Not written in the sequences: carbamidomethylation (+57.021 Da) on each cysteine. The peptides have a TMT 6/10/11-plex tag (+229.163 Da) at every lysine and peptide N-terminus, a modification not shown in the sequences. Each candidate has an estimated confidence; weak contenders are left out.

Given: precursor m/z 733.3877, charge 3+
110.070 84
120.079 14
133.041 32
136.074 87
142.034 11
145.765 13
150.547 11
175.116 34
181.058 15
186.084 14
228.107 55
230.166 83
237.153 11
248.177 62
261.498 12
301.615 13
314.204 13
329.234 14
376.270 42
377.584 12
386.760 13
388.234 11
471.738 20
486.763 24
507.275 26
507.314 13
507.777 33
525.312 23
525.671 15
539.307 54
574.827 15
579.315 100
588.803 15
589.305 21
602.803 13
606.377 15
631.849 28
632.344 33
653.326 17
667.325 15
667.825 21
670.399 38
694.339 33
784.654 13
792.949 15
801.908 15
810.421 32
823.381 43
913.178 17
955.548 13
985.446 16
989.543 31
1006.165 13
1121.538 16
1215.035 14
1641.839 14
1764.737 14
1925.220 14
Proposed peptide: SRLTIYNANIEDAGIYR
Match confidence: 0.99
Elemental formula: C94[13C]4H157N26[15N]O30
Theoretical neutral mass: 2197.1694 Da
Matched intensity: 39%
Bond coverage: 8 of 16
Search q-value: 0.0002
Protein's organism: Mus musculus
Observed mass: 2197.141 Da
Identified fragments: 136.074 -> immonium Y, 175.116 -> y1, 230.166 -> cleaved tag, 237.153 -> b2^2, 539.307 -> b7^2, 574.827 -> b8^2, 579.315 -> y5, 631.849 -> b9^2, 670.399 -> b4-17, 694.339 -> y6, 801.908 -> b12-17^2, 810.421 -> b12^2, 823.381 -> y7, 1121.538 -> y10

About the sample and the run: The sample under study is from Mus musculus. Sample conditions: run type: fraction series; material: striatum; mixed conditions: vehicle + L-dopa and sitagliptin + L-dopa; fraction: fraction 03. The peptides result from digestion with trypsin. The fragmentation method was HCD, and the measurements were made on Orbitrap Exploris 240.